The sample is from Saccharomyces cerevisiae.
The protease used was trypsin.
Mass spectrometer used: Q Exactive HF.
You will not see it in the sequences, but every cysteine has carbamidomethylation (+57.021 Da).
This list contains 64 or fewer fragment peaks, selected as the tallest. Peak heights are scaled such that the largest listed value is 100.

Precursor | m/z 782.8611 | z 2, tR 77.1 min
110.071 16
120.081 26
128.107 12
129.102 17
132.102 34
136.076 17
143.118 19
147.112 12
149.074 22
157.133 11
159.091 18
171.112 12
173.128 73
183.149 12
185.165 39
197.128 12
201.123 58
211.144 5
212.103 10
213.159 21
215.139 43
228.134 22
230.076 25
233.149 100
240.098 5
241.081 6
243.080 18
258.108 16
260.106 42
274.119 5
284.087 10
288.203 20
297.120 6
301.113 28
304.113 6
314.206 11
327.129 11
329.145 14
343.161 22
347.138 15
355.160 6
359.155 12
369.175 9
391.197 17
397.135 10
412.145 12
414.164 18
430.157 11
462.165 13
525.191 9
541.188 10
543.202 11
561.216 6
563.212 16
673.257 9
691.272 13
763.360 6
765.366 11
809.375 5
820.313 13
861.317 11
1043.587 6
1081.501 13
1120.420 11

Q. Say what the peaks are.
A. y_1 at 132.102; y_2 at 233.149; b_2 at 260.106; b_3 at 347.138; b_4 at 462.165; b_5 at 563.212; b_6 at 691.272; b_7 at 820.313; b_10 at 1120.420; y_2-H2O at 215.139; y_3-H2O at 314.206; b_2-NH3 at 243.080; b_6-H2O at 673.257; internal AND at 301.113; internal SDT at 304.113; internal QEA at 329.145; internal NDI at 343.161; internal TQE at 359.155; internal EAND at 430.157

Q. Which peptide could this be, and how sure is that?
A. MQSDTQEANDIVTL (confidence 0.99)

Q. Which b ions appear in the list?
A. b2, b3, b4, b5, b6, b7 and b10.